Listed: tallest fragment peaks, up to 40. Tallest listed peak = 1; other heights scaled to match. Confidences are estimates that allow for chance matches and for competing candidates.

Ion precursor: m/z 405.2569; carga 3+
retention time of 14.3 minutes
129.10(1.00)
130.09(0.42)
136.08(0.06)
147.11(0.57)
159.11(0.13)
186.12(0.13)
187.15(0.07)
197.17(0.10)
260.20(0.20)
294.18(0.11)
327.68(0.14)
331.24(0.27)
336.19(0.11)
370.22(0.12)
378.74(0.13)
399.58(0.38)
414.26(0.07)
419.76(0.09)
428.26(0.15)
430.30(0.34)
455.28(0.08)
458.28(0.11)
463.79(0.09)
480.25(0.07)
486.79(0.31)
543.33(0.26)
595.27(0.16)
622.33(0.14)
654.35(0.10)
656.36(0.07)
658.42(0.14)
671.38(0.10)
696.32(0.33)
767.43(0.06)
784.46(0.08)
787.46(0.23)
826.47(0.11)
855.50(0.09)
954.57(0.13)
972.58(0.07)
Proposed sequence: KLGKEDIVAIK
Confidence: 0.99
Calculated monoisotopic mass: 1212.7442 Da | Precursor error: +3.9 ppm | From protein: Aspartate--tRNA(Asp/Asn) ligase (aspS, Q6LWU0) | Location: 71-81 | Taxon: Methanococcus maripaludis | Precursor neutral mass: 1212.749 Da
Annotated peaks: 129.10: y1-H2O+; 130.09: y1-NH3+; 147.11: y1+; 186.12: internal GK; 260.20: y2+; 327.68: b6-NH3++; 331.24: y3+; 336.19: b6++; 399.58: p-NH3+++; 430.30: y4+; 458.28: y8++; 486.79: y9++; 543.33: y10++; 654.35: b6-NH3+; 658.42: y6+; 671.38: b6+; 767.43: b7-NH3+; 784.46: b7+; 787.46: y7+; 954.57: b9+; 972.58: y9+

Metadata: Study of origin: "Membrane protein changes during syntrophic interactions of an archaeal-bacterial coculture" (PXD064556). The study covers Nitratidesulfovibrio vulgaris str. Hildenborough and Methanococcus maripaludis S2. Experimental condition: material: whole cells; medium: CCMA medium, anaerobic, 37 °C; time: stationary phase. The peptides result from digestion with trypsin. Spectra from Orbitrap Exploris 480, fragmentation method HCD.